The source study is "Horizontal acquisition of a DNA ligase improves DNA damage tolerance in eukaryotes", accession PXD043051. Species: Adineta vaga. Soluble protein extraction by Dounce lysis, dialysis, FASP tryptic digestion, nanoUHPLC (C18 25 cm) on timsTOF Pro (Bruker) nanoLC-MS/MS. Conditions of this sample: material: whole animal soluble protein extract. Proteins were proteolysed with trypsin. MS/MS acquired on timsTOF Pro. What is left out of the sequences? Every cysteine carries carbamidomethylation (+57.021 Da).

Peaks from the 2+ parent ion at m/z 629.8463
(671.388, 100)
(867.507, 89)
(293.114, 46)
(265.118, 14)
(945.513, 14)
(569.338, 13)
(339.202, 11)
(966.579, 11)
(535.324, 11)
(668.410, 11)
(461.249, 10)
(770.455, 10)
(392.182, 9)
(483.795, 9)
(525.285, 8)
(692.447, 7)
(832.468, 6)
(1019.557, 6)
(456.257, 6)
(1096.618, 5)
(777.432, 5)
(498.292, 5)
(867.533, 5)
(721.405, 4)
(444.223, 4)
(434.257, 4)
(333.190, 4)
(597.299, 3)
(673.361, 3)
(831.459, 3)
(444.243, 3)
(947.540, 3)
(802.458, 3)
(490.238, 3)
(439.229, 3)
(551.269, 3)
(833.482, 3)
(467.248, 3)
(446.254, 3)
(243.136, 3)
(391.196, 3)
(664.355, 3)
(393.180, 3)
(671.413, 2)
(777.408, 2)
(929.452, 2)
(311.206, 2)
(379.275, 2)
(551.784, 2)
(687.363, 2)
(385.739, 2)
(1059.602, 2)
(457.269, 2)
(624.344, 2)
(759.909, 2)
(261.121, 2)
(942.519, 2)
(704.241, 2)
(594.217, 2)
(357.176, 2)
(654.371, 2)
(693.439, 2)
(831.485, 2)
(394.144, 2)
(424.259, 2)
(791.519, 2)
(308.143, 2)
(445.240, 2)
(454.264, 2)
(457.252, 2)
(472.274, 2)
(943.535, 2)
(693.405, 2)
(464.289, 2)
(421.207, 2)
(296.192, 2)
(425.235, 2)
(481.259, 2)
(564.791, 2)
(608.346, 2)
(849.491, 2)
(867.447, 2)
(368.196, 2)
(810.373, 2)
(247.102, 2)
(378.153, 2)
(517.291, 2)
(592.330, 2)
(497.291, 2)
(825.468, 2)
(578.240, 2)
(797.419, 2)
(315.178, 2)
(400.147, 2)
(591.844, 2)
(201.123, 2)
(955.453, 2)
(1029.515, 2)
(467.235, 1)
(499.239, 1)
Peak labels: 671.388 [y5+], 867.507 [y7+], 293.114 [b2+], 265.118 [a2+], 339.202 [internal-PIQ], 966.579 [y8+], 535.324 [internal-PVPIQ], 461.249 [y3+], 770.455 [y6+], 392.182 [b3+], 483.795 [y8++], 525.285 [internal-PIQW], 721.405 [internal-PVPIQW], 444.223 [y3-NH3+], 434.257 [y7++], 333.190 [y2+], 385.739 [y6++], 654.371 [y5-NH3+]
Matches: {"YEVPVPIQWK": "near certain"}
Modified residues: none
Formula: C62H91N13O15
Error: +1.8 ppm
Cleavages seen: 6 of 9
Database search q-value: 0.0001